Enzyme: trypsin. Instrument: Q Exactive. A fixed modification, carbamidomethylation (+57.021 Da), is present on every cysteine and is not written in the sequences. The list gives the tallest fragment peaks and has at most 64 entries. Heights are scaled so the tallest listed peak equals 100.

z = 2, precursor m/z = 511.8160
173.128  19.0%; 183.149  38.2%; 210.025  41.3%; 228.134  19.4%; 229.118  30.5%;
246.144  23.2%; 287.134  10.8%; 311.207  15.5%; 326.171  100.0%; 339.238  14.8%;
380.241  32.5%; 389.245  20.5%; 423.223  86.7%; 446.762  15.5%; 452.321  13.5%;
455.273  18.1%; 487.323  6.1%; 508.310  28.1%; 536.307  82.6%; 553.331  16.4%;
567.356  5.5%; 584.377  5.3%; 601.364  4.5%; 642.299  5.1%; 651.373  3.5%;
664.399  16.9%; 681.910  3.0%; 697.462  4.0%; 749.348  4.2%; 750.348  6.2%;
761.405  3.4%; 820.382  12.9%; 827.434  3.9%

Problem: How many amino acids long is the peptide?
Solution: 9 residues in total.

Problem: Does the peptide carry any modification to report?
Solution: No.

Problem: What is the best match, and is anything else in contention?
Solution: VEPIPLNIK
Confidence: 0.98

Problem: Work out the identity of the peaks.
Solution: b2 = 229.12, b3 = 326.17, y7-NH3++ = 389.25, y4 = 487.32, a5 = 508.31, b5 = 536.31, y5 = 584.38, y6 = 697.46

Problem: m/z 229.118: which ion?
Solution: Ion: b2. m/z: 229.118. Corresponds to the first 2 residues (VE), charge 1+.

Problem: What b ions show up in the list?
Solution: b2, b3 and b5.

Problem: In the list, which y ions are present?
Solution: y4, y5 and y6.